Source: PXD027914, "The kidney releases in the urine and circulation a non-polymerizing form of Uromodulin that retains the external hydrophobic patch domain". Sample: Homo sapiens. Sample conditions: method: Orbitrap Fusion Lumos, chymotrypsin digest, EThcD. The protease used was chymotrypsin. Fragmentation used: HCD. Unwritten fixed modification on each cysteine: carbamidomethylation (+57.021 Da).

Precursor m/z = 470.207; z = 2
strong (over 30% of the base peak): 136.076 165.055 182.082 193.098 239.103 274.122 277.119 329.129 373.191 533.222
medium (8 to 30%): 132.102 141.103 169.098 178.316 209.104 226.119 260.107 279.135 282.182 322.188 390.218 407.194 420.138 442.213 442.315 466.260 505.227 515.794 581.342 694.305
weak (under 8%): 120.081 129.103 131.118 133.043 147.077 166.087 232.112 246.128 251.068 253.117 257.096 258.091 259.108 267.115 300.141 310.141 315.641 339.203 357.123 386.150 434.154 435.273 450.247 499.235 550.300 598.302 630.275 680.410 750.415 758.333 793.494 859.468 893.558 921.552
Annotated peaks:
182.082 → y1 +Y
239.103 → y2 +G
310.141 → y3 +A
407.194 → y4 +P
274.122 → b2 +LC
373.191 → b3 +V
533.222 → b4 +C
630.275 → b5 +P
758.333 → b7 +AG
246.128 → a2
505.227 → a4
141.103 → int(PA-CO)
169.098 → int(PA)
226.119 → int(PAG)
232.112 → int(CV-CO)
258.091 → int(CP)
260.107 → int(CV)
329.129 → int(CPA)
386.150 → int(CPAG)
420.138 → int(CVC)
133.043 → imm(C(cam))
136.076 → imm(Y)
Rank 1: LCVCPAGY (0.99)
Modified residues: only the fixed ones; Formula: C40H62N10O12S2; Calculated monoisotopic mass: 938.3990 Da; Explained intensity: 58%; Bonds covered: 6 of 7; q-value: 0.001; Measured neutral mass: 938.399 Da; Order not fixed by the main ion series: L1-C2